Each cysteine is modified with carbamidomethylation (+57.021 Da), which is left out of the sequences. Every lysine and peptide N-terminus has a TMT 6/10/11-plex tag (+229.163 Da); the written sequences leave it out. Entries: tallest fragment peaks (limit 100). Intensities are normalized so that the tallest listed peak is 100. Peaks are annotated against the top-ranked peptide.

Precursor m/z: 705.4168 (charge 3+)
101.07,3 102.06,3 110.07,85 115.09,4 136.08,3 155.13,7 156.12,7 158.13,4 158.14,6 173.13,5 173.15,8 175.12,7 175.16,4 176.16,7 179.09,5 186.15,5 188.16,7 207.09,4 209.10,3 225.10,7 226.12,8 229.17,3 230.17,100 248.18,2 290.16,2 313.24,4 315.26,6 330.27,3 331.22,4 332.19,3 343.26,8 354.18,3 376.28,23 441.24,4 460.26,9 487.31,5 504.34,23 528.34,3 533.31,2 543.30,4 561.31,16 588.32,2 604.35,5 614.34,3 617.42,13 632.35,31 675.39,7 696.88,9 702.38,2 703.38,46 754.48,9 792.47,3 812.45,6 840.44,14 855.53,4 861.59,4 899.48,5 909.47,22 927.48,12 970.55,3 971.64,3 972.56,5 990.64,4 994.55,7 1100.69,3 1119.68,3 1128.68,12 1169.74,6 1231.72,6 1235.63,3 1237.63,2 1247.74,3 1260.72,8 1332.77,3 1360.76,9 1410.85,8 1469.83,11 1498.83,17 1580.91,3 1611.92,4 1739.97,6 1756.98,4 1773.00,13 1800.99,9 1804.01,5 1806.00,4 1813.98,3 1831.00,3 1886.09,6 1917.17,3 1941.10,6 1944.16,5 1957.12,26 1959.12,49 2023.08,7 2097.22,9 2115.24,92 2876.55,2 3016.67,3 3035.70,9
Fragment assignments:
y1 +K: 376.28
y2 +Q: 504.34
y3 +L: 617.42
y4 +H: 754.48
y5 +T: 855.53
b1 +L: 343.26
b4 +GGA: 528.34
b7 +NKE: 1128.68
b9 +MT: 1360.76
y2-NH3: 487.31
a1: 315.26
a7: 1100.69
a9: 1332.77
imm. Q: 101.07
imm. E: 102.06
imm. H: 110.07
intact tag: 230.17
Likeliest peptide: LGGANKEMTHLQK
Certainty: 0.99
Modifications: only the fixed ones
Elemental formula: C84[13C]12H163N22[15N]3O25S
Calculated mass: 2113.2286 Da
Precursor error: -0.0 ppm
Cleavages seen: 8 of 12
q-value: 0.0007
Taxon: Homo sapiens
Measured neutral mass: 2113.229 Da
Stretches of unproven order: G2-A4, N5-E7

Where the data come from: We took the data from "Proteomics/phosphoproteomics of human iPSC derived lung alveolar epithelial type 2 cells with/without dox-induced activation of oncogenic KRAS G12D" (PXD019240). In terms of species, the sample is from Homo sapiens. Sample conditions: strain: iPSC line with NKX2-1 GFP and SFTPC tdTomato reporters; material: iPSC-derived alveolar epithelial type 2 cells; genotype: doxycycline-inducible KRAS G12D in AAVS1; extract: whole proteome; tmt mix: doxycycline vs vehicle. The peptides come from proteins digested with trypsin. MS used: Q Exactive HF-X. The software merged each recognised isotope cluster into one peak at charge 1.